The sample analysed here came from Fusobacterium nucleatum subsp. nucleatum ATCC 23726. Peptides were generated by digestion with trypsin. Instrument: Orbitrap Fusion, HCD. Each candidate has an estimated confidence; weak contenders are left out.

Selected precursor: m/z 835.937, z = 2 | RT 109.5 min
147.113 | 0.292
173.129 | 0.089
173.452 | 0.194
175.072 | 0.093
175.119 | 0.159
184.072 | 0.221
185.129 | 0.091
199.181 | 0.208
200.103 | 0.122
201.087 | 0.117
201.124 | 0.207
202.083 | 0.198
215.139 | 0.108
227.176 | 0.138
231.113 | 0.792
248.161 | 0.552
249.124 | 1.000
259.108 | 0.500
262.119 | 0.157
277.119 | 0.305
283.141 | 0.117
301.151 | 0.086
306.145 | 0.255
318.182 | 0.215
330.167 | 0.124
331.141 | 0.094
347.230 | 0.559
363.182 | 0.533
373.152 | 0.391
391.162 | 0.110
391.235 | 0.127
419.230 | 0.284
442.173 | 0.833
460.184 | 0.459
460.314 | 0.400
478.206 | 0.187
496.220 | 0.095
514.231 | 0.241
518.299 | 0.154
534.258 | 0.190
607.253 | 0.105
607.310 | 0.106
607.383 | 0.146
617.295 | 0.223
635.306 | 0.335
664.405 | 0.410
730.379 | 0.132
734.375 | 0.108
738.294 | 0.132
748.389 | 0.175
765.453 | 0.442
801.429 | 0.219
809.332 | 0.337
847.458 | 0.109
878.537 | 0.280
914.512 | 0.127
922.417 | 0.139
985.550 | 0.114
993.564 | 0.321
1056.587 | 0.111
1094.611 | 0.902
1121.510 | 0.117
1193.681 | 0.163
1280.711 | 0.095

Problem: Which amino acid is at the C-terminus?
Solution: Lysine (K).

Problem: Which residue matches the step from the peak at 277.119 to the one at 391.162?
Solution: The peaks are 114.043 apart, matching asparagine (N) with residue mass 114.043.

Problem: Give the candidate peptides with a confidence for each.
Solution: EFNSVTDLTGFIVTK
Match probability: 99%
Close rivals: -

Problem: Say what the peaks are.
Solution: 147.11 (y(1)); 173.13 (VT-CO internal); 184.07 (NS-H2O internal); 201.12 (VT internal); 202.08 (NS internal); 215.14 (LT internal); 248.16 (y(2)); 249.12 (a(2)); 259.11 (b(2)-H2O); 262.12 (FN internal); 277.12 (b(2)); 283.14 (NSV-H2O internal); 301.15 (NSV internal); 306.15 (TGF internal); 318.18 (GFI internal); 330.17 (TDL internal); 347.23 (y(3)); 373.15 (b(3)-H2O); 391.16 (b(3)); 419.23 (LTGF internal); 460.18 (b(4)-H2O); 460.31 (y(4)); 607.38 (y(5)); 664.41 (y(6)); 765.45 (y(7)); 878.54 (y(8)); 993.56 (y(9)); 1094.61 (y(10)); 1193.68 (y(11)); 1280.71 (y(12))
Likely also present: KGTPFAAQIAAEQAAQIAMENGMR [z=3] - 175.12 (y(1)); 363.18 (y(3)); 801.43 (b(8)); 914.51 (b(9)); 985.55 (b(10)); 1056.59 (b(11))